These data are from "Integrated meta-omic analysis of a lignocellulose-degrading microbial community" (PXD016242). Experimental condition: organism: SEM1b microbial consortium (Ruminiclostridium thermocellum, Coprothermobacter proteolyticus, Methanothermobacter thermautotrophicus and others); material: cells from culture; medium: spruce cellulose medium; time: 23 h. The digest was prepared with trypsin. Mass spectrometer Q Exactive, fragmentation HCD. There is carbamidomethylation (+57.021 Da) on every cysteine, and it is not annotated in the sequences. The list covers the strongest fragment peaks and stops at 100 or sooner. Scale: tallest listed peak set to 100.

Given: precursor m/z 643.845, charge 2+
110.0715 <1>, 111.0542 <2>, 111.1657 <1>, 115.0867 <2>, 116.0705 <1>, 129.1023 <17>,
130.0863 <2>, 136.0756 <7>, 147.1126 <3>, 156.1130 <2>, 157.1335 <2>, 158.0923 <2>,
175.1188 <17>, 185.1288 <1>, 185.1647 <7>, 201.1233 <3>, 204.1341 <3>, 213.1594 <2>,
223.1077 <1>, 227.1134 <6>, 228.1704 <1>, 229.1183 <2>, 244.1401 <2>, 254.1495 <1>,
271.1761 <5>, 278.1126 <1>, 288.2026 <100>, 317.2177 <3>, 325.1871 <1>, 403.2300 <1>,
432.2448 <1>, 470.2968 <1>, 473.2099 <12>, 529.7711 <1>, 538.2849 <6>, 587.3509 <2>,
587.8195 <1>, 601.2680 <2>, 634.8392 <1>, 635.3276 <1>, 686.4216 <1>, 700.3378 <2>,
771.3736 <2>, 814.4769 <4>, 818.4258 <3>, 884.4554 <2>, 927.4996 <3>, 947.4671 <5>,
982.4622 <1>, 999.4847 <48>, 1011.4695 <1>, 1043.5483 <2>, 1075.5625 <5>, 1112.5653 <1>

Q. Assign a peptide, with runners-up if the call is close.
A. SRNDQVALDIR [almost certain]

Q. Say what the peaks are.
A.
y2: 288.2026
b9: 999.4847
y1: 175.1188
b4: 473.2099
b2-NH3: 227.1134
y2-NH3: 271.1761
y7: 814.4769
int(LD-CO): 201.1233
y1-NH3: 158.0923
b2: 244.1401
b7: 771.3736
y5: 587.3509
int(AL-CO): 157.1335
y9: 1043.5483
int(LD): 229.1183
b6: 700.3378
b8: 884.4554
b5: 601.2680
parent-NH3(2+): 635.3276
b10: 1112.5653
int(AL): 185.1288
y3: 403.2300
y6: 686.4216
parent-H2O(2+): 634.8392
b9-NH3: 982.4622

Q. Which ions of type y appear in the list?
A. y1, y2, y3, y5, y6, y7 and y9.